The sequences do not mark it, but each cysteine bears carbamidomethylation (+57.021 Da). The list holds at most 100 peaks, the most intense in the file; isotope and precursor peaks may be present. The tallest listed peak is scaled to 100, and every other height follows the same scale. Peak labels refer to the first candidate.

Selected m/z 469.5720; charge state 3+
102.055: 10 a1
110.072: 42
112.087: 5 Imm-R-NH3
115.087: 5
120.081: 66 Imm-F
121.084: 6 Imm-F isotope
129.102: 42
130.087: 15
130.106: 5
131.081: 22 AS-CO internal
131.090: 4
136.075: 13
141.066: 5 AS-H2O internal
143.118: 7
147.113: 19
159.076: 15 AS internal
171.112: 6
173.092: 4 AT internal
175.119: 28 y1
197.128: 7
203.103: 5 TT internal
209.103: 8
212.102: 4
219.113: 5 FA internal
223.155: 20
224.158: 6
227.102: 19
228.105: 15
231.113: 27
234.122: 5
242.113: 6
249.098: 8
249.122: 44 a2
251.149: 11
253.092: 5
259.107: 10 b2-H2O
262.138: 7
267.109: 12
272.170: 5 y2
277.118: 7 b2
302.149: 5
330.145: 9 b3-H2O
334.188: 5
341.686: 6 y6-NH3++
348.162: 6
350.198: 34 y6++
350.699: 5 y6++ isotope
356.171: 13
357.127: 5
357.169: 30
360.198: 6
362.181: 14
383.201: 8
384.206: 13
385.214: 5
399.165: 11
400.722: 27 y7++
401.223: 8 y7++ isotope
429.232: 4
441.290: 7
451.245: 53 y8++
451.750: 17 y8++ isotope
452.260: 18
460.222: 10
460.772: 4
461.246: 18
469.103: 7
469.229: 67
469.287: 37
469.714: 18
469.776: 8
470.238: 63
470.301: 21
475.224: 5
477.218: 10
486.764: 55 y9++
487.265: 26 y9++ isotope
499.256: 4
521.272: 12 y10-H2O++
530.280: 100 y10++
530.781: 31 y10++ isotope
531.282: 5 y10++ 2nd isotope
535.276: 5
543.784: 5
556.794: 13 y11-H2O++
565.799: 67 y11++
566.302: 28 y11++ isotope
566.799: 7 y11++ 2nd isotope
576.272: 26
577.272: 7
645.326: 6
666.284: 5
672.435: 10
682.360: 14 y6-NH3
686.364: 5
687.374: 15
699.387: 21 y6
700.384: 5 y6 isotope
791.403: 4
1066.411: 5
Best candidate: EFASATTPSSRPR
Confidence: 99%
Close rivals: n/a
Molecular formula: C59H95N19O21
Theoretical neutral mass: 1405.6950 Da
Share of listed intensity explained: 48%
Bonds covered: 8 of 12
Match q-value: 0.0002
Measured neutral mass: 1405.694 Da

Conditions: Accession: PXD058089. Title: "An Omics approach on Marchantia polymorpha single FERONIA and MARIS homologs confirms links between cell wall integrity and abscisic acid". organism=Marchantia polymorpha. Sample details: run type: fraction series; material: thallus with rhizoids; pooled conditions: Tak-1, Tak-2, Mpfer-1, Mpmri-1; extract: strong cation exchange fractionation; fraction: SCX fraction 8. Protease: trypsin. Mass spectrometer: Q Exactive Plus. Fragmentation method: HCD.